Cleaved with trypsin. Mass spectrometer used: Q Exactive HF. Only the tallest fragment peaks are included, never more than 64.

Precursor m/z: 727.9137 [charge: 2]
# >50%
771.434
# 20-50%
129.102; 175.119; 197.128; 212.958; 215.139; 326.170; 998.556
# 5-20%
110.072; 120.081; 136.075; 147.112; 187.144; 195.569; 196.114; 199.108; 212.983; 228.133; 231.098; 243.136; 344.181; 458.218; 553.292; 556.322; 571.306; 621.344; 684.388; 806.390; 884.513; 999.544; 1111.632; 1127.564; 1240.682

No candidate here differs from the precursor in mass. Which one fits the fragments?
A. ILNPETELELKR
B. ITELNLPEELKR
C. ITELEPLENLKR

B, that is, ITELNLPEELKR.

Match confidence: secure, 99%
Ions assigned:
175.119,y1
187.144,a2
197.128,b2-18
215.139,b2
228.133,internal LN
231.098,internal TE
326.170,b3-18
344.181,b3
458.218,internal TELN
553.292,b5-18
556.322,y9(2+)
571.306,b5
684.388,b6
771.434,y6
884.513,y7
998.556,y8
1111.632,y9
1240.682,y10